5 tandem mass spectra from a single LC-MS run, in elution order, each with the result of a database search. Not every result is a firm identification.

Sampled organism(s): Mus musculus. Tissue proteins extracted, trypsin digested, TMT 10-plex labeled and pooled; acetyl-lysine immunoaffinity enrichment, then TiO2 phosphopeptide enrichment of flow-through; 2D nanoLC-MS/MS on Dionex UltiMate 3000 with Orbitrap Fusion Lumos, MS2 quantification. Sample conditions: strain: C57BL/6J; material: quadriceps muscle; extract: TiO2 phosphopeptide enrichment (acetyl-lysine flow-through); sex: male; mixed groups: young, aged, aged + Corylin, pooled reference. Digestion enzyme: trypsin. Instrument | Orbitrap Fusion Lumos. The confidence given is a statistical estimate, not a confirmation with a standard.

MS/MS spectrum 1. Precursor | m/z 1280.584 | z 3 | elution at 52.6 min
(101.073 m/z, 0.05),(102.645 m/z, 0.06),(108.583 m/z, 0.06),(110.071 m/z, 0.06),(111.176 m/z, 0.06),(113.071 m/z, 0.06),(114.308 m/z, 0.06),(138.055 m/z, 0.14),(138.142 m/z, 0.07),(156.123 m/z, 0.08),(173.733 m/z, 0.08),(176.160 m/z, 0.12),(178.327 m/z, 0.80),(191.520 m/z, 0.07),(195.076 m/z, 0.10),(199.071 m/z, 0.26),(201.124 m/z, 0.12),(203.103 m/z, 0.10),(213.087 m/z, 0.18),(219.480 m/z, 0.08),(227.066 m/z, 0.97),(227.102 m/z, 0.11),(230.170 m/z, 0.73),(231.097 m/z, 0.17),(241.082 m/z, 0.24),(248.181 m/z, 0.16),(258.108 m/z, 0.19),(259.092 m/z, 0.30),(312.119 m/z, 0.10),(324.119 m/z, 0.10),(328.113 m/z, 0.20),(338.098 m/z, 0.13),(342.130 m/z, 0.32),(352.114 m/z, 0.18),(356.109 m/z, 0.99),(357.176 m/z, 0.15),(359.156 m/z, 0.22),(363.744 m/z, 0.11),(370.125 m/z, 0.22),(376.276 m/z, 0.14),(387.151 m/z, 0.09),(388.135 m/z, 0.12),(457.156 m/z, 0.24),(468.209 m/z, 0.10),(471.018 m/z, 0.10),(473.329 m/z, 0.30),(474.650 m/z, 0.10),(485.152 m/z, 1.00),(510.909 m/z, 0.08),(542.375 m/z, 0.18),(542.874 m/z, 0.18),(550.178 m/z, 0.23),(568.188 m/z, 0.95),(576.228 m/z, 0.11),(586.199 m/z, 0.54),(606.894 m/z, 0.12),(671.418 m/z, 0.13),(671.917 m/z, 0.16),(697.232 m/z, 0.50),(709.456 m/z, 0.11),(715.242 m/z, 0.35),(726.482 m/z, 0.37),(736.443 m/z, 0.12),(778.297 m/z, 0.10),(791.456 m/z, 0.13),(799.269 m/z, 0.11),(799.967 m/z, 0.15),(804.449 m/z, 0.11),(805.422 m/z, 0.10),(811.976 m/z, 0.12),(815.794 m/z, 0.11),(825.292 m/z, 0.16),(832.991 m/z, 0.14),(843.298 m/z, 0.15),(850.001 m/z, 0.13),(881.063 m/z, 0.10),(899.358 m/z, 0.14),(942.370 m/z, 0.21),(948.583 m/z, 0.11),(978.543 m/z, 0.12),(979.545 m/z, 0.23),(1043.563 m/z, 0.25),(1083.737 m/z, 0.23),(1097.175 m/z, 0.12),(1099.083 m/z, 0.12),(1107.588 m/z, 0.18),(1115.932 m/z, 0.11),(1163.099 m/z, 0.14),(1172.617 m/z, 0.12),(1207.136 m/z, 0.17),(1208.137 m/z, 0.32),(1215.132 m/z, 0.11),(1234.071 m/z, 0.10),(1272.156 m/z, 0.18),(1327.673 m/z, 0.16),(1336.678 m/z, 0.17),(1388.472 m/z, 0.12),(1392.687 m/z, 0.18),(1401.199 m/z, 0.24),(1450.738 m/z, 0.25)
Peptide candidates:
1. [Acetyl]-S[Phospho]DEETEQVEEEAQEEEEVQEEEK[TMT6plex]PRPK[TMT6plex], very high
Interpreted peaks: 376.28 (y(1)), 473.33 (y(2)), 726.48 (y(4)), 363.74 (y(4)(2+)), 1083.74 (y(5)), 542.38 (y(5)(2+)), 606.89 (y(6)(2+)), 671.42 (y(7)(2+)), 799.97 (y(9)(2+)), 978.54 (y(12)(2+)), 1107.59 (y(14)(2+)), 1207.14 (y(16)(2+)), 709.46 (y(4)-17), 791.46 (y(9)-17(2+)), 1099.08 (y(14)-17(2+)), 1163.10 (y(15)-17(2+)), 1327.67 (y(18)-17(2+)), 227.07 (b(2)-98), 356.11 (b(3)-98), 485.15 (b(4)-98), 586.20 (b(5)-98), 715.24 (b(6)-98), 843.30 (b(7)-98), 942.37 (b(8)-98), 357.18 (internal-EQV), 359.16 (internal-TEQ), 370.13 (internal-EEE-18), 387.15 (internal-QEE), 388.14 (internal-EEE), 230.17 (cleaved tag), 542.87 (y(5)(2+) isotope), 671.92 (y(7)(2+) isotope)

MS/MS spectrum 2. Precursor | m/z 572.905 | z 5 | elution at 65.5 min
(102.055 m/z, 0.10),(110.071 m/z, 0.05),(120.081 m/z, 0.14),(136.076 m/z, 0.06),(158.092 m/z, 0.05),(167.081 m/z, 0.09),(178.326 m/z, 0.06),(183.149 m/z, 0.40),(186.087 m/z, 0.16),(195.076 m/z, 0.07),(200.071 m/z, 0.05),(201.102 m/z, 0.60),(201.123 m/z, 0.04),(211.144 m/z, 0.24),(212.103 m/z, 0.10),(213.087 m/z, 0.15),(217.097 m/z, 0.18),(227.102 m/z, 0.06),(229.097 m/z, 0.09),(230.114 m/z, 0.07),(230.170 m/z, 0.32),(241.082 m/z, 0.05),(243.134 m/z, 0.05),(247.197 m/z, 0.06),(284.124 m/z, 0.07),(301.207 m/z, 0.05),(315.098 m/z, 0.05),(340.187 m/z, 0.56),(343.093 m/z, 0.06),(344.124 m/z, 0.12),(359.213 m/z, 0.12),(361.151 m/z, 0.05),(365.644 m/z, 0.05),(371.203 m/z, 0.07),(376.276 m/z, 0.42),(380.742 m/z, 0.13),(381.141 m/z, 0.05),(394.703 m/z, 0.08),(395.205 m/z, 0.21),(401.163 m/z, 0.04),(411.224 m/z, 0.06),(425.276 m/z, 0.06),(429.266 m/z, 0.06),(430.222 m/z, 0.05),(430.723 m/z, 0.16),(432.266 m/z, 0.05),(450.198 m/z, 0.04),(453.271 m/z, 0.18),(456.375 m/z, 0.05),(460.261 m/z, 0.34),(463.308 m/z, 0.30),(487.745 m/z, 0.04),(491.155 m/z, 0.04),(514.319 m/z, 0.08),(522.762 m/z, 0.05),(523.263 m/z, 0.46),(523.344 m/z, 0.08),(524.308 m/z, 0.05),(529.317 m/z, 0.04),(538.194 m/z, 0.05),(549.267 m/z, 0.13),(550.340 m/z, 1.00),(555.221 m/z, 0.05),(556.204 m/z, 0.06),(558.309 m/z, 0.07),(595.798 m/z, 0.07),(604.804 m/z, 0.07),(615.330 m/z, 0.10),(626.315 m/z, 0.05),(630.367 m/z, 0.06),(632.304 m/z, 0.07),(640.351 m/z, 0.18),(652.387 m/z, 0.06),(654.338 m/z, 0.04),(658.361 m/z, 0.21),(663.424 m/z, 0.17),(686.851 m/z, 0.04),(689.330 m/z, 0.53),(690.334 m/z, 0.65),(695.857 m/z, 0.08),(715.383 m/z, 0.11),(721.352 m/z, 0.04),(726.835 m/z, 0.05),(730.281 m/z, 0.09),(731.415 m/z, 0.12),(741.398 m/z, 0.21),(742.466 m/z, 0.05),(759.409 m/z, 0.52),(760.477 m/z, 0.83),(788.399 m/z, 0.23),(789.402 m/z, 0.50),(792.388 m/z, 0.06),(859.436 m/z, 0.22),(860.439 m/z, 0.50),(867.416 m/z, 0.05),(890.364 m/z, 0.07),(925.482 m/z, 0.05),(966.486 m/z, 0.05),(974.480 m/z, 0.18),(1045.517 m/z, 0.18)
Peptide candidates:
1. [TMT6plex]-ETPTTPS[Phospho]PEGVTAAPLEIPISSK[TMT6plex], high
2. [TMT6plex]-ETPTT[Phospho]PSPEGVTAAPLEIPISSK[TMT6plex], very low
Localization is not certain.
Interpreted peaks, assuming the first: 376.28 (y(1)), 463.31 (y(2)), 550.34 (y(3)), 663.42 (y(4)), 760.48 (y(5)), 380.74 (y(5)(2+)), 359.21 (b(1)), 460.26 (b(2)), 658.36 (b(4)), 759.41 (b(5)), 742.47 (y(5)-18), 640.35 (b(4)-18), 741.40 (b(5)-18), 925.48 (b(7)-98), 432.27 (a(2)), 529.32 (a(3)), 630.37 (a(4)), 731.42 (a(5)), 284.12 (internal-PEG), 340.19 (internal-PLE), 411.22 (internal-APLE), 453.27 (internal-PLEI), 491.16 (internal-PS[Phospho]PE), 102.06 (imm(E)), 230.17 (cleaved tag)

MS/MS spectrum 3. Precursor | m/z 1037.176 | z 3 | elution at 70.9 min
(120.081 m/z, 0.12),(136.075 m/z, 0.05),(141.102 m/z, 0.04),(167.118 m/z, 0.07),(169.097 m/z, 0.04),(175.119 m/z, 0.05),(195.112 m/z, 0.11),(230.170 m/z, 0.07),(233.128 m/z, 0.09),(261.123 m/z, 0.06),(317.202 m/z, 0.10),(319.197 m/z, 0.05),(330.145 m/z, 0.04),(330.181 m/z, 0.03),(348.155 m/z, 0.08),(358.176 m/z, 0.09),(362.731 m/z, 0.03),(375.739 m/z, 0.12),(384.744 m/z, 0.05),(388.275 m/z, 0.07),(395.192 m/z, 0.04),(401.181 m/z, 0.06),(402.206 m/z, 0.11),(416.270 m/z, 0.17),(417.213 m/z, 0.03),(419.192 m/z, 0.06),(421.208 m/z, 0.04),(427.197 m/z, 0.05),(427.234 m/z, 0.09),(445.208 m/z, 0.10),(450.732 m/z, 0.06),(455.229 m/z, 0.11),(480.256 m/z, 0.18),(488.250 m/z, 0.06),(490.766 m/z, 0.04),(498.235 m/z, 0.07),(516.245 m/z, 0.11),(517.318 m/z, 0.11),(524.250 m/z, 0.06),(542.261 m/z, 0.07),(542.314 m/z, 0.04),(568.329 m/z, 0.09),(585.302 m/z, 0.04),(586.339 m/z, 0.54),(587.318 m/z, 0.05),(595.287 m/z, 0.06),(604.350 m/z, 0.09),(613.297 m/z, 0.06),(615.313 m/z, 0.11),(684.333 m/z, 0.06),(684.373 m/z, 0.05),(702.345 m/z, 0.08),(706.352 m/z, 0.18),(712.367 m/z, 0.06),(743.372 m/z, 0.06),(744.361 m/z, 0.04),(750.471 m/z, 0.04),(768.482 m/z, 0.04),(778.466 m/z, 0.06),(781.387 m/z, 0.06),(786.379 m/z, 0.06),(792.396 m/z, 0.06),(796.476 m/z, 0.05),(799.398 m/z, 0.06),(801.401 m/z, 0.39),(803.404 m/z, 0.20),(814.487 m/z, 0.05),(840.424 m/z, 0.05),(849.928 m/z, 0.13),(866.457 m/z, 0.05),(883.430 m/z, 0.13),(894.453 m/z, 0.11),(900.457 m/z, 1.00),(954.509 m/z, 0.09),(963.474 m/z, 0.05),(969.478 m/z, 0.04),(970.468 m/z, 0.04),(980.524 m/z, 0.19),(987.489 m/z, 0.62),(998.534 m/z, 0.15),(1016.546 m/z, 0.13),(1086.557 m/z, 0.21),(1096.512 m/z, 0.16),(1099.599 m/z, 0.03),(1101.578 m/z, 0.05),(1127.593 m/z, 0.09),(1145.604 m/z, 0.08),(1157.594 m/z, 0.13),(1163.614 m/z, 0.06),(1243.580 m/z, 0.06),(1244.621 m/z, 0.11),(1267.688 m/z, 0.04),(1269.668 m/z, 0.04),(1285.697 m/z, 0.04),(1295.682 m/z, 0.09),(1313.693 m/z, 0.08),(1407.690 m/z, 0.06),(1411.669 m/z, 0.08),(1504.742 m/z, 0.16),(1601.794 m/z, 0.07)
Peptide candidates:
1. [TMT6plex]-SVTS[Phospho]PISDFPAPPPYSAVSPPPEAFSR, low
2. [TMT6plex]-SVTSPIS[Phospho]DFPAPPPYSAVSPPPEAFSR, low
Localization is not certain.
Interpreted peaks, assuming the first: 175.12 (y(1)), 480.26 (y(4)), 706.35 (y(6)), 803.40 (y(7)), 402.21 (y(7)(2+)), 900.46 (y(8)), 450.73 (y(8)(2+)), 987.49 (y(9)), 1086.56 (y(10)), 1157.59 (y(11)), 1244.62 (y(12)), 1407.69 (y(13)), 1504.74 (y(14)), 1601.79 (y(15)), 801.40 (y(15)(2+)), 849.93 (y(16)(2+)), 317.20 (b(1)), 416.27 (b(2)), 517.32 (b(3)), 894.45 (b(6)), 1096.51 (b(8)), 1243.58 (b(9)), 1411.67 (b(11)), 786.38 (y(7)-17), 883.43 (y(8)-17), 969.48 (y(9)-18), 970.47 (y(9)-17), 744.36 (y(14)-17(2+)), 792.40 (y(15)-18(2+)), 586.34 (b(4)-98), 796.48 (b(6)-98), 963.47 (b(7)-18), 998.53 (b(8)-98), 1145.60 (b(9)-98), 1313.69 (b(11)-98), 388.28 (a(2)), 866.46 (a(6)), 141.10 (internal-PA-28), 167.12 (internal-PP-28), 169.10 (internal-PA), 195.11 (internal-PP), 233.13 (internal-PY-28), 261.12 (internal-PY), 330.15 (internal-PYS-18), 348.16 (internal-PYS), 358.18 (internal-PPY), 395.19 (internal-PPEA), 419.19 (internal-PYSA), 421.21 (internal-YSAV), 445.21 (internal-PPYS), 455.23 (internal-PPPY), 516.25 (internal-PPYSA), 542.26 (internal-PPPYS), 613.30 (internal-PPPYSA), 615.31 (internal-PPYSAV), 120.08 (imm(F)), 136.08 (imm(Y)), 230.17 (cleaved tag)

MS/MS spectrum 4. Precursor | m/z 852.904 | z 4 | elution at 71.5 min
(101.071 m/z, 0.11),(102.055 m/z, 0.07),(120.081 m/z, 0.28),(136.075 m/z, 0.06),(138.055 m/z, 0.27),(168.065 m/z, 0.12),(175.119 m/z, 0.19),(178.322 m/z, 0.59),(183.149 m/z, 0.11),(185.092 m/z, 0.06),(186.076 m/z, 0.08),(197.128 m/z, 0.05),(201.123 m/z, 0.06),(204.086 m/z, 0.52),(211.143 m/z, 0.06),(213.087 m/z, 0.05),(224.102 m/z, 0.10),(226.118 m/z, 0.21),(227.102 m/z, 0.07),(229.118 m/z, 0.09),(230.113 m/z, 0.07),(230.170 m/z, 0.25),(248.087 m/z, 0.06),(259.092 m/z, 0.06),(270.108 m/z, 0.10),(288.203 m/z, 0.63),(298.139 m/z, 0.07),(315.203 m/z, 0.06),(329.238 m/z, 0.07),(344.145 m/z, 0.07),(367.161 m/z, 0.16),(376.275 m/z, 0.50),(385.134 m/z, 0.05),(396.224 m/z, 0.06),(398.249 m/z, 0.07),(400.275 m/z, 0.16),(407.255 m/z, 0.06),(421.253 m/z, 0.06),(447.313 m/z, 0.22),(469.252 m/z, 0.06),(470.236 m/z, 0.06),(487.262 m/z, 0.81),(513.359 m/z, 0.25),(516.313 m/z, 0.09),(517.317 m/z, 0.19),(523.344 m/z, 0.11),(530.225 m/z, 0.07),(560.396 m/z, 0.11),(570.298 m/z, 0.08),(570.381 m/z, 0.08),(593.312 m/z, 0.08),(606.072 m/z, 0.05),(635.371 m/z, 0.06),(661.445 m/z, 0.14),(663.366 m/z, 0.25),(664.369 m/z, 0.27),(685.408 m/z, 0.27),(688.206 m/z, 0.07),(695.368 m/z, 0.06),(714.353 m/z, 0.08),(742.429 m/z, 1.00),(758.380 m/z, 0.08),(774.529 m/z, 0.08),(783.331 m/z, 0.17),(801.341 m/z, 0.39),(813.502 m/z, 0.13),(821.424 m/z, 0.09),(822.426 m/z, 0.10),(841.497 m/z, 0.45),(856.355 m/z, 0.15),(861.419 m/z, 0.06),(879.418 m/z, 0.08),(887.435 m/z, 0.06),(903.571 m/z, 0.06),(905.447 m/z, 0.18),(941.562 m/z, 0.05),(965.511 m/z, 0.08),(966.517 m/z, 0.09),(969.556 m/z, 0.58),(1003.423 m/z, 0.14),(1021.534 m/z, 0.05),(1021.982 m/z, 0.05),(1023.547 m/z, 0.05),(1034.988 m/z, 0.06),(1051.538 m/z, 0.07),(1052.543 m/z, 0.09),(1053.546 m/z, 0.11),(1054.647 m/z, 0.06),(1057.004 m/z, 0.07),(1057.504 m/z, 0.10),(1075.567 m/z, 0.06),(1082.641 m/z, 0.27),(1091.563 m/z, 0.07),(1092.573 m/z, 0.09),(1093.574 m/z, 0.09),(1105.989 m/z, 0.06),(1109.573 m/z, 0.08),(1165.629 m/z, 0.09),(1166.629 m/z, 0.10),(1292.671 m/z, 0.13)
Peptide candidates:
1. [TMT6plex]-VALGDGVQLPPGDYSTT[Phospho]PGGTLFSTT[Phospho]PGGTR, very low
2. [TMT6plex]-VALGDGVQLPPGDY[Phospho]STTPGGTLFSTT[Phospho]PGGTR, very low
3. [TMT6plex]-VALGDGVQLPPGDYSTTPGGT[Phospho]LFSTT[Phospho]PGGTR, very low
4. [TMT6plex]-VALGDGVQLPPGDYS[Phospho]TTPGGTLFSTT[Phospho]PGGTR, very low
Localization is not certain.
Interpreted peaks, assuming the first: 175.12 (y(1)), 487.26 (y(5)), 856.36 (y(8)), 1003.42 (y(9)), 329.24 (b(1)), 400.28 (b(2)), 513.36 (b(3)), 570.38 (b(4)), 685.41 (b(5)), 742.43 (b(6)), 841.50 (b(7)), 969.56 (b(8)), 1082.64 (b(9)), 469.25 (y(5)-18), 470.24 (y(5)-17), 570.30 (y(6)-98), 758.38 (y(8)-98), 905.45 (y(9)-98), 813.50 (a(7)), 941.56 (a(8)), 1054.65 (a(9)), 270.11 (internal-PGD), 367.16 (internal-PPGD), 530.23 (internal-PPGDY), 101.07 (imm(Q)), 120.08 (imm(F)), 136.08 (imm(Y)), 230.17 (cleaved tag)

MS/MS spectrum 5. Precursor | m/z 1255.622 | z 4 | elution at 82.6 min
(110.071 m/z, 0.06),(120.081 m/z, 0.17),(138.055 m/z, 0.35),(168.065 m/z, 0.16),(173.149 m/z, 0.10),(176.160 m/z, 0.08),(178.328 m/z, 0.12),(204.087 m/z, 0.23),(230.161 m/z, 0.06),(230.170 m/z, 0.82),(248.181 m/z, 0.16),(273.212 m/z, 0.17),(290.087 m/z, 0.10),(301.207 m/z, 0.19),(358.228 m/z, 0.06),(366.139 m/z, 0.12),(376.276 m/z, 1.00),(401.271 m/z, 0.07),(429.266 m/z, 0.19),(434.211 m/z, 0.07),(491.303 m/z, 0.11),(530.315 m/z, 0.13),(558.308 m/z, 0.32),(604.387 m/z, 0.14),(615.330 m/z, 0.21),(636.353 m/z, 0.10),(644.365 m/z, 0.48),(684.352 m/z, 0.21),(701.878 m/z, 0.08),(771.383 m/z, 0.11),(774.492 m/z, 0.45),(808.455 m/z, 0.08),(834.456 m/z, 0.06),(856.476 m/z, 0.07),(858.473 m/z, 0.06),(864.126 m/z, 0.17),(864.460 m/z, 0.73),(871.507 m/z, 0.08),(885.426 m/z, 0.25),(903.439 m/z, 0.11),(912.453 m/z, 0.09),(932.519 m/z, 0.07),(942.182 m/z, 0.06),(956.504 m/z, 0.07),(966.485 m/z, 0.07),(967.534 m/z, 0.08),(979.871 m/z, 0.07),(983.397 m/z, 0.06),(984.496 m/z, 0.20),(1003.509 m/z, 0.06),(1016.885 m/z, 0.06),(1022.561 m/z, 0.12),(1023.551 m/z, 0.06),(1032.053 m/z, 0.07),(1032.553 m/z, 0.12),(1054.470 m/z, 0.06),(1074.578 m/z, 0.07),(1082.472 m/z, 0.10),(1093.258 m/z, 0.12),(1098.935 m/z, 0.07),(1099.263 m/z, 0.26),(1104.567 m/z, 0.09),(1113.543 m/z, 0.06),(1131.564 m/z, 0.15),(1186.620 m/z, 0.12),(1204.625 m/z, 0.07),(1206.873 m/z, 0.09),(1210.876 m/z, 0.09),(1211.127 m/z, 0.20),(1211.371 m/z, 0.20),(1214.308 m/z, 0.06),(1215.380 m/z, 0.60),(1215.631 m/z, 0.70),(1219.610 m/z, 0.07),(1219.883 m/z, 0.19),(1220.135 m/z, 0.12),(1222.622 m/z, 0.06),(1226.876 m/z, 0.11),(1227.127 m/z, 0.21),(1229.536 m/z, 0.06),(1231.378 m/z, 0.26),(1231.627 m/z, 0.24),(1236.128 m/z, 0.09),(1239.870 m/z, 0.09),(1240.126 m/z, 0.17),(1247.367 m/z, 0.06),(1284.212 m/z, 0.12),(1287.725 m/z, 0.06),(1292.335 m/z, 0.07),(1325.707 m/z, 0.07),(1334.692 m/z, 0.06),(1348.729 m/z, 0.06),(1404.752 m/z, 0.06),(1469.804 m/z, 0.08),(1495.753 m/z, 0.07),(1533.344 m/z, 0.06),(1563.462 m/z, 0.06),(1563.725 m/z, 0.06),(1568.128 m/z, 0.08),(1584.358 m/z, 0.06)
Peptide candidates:
1. [TMT6plex]-AGAEGS[Phospho]SNVFSM[Oxidation]FDQTQIQEFK[TMT6plex]EAFTVIDQNRDGIIDK[TMT6plex], moderate
2. [TMT6plex]-AGAEGSS[Phospho]NVFSM[Oxidation]FDQTQIQEFK[TMT6plex]EAFTVIDQNRDGIIDK[TMT6plex], very low
Localization is not certain.
Interpreted peaks, assuming the first: 376.28 (y(1)), 491.30 (y(2)), 604.39 (y(3)), 774.49 (y(5)), 1287.73 (y(9)), 644.37 (y(9)(2+)), 701.88 (y(10)(2+)), 858.47 (y(13)(2+)), 967.53 (y(15)(2+)), 1032.05 (y(16)(2+)), 1284.21 (y(18)(2+)), 856.48 (y(18)(3+)), 1348.73 (y(19)(2+)), 942.18 (y(20)(3+)), 979.87 (y(21)(3+)), 1533.34 (y(22)(2+)), 1022.56 (y(22)(3+)), 1098.94 (y(24)(3+)), 301.21 (b(1)), 358.23 (b(2)), 429.27 (b(3)), 558.31 (b(4)), 615.33 (b(5)), 983.40 (b(8)), 1082.47 (b(9)), 1229.54 (b(10)), 871.51 (y(6)-18), 684.35 (b(6)-98), 771.38 (b(7)-98), 885.43 (b(8)-98), 984.50 (b(9)-98), 1131.56 (b(10)-98), 273.21 (a(1)), 401.27 (a(3)), 530.32 (a(4)), 1054.47 (a(9)), 120.08 (imm(F)), 230.17 (cleaved tag), 1032.55 (y(16)(2+) isotope), 1099.26 (y(24)(3+) isotope)